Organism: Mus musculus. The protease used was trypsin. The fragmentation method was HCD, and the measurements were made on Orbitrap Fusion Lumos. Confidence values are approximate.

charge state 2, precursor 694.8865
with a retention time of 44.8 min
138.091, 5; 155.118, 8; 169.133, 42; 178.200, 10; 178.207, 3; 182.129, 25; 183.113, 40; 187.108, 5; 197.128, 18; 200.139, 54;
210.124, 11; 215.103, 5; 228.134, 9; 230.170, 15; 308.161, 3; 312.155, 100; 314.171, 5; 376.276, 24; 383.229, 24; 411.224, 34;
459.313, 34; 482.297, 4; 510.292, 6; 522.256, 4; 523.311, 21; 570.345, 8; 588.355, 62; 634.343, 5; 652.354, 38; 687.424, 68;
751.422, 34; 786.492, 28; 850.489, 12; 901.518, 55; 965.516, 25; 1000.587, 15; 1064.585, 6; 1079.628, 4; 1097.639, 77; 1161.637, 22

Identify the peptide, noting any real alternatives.
#1 QVPVDVVEM(ox)K(tmt) - 0.99

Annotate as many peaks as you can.
- 312.155: internal PVD
- 1097.639: y8-CH4SO
- 687.424: y4-CH4SO
- 588.355: y3-CH4SO
- 901.518: y6-CH4SO
- 200.139: a2
- 652.354: y3
- 459.313: y2-CH4SO
- 751.422: y4
- 411.224: internal VPVD
- 786.492: y5-CH4SO
- 965.516: y6
- 376.276: y1
- 1161.637: y8
- 523.311: y2
- 230.170: cleaved tag
- 1000.587: y7-CH4SO
- 850.489: y5
- 210.124: b2-H2O
- 228.134: b2
- 510.292: internal PVDVV
- 1064.585: y7
- 314.171: internal VDV
- 634.343: y3-H2O
- 522.256: b5-NH3
- 308.161: b3-NH3

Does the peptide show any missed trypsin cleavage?
Zero.

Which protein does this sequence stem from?
Eukaryotic translation initiation factor 3 subunit B (Eif3b, Q8JZQ9), residues 542 to 551.